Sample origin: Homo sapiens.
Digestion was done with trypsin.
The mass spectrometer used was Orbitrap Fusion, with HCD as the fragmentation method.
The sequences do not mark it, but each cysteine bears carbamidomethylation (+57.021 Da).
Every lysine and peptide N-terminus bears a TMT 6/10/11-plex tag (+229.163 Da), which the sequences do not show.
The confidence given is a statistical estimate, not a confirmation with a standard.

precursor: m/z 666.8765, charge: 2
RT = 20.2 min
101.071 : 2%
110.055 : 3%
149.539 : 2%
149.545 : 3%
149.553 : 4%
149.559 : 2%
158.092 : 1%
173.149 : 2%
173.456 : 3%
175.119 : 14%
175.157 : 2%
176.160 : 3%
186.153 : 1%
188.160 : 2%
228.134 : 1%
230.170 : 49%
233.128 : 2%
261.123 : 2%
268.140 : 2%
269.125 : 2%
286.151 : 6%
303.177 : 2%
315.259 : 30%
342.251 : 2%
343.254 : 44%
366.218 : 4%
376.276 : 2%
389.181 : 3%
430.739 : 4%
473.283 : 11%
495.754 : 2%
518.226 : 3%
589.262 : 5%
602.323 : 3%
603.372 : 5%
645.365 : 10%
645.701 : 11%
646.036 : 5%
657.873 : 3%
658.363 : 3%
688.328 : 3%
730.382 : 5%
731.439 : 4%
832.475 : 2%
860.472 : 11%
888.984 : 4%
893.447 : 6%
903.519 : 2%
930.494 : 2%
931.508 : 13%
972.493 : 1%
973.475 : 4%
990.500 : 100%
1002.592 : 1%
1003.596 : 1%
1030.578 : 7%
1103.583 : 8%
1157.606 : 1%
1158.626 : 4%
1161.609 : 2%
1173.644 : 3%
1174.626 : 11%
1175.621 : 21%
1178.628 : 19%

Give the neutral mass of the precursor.
1331.738 Da, found by subtracting 1.00728 from the m/z and multiplying the difference by 2.

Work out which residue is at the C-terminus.
Arginine, i.e. R.

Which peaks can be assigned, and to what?
y1+ 175.119
y2+ 303.177
y4+ 473.283
y5+ 602.323
y6+ 730.382
y7+ 893.447
y8+ 990.500
y8++ 495.754
b1+ 343.254
b3+ 603.372
b5+ 860.472
b6+ 931.508
b7+ 1030.578
b8+ 1158.626
y1-NH3+ 158.092
y2-NH3+ 286.151
y8-H2O+ 972.493
y8-NH3+ 973.475
a1+ 315.259
a5+ 832.475
a6+ 903.519
parent-H2O++ 657.873
parent-NH3++ 658.363
int(VQ) 228.134
int(PY-CO) 233.128
int(PY) 261.123
int(PYQ) 389.181
int(PYQE) 518.226
int(PYQEA) 589.262
int(PYQEAV) 688.328
Q immonium 101.071
tag ion 230.170

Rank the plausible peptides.
LPYQEAVQR
Match confidence: 99%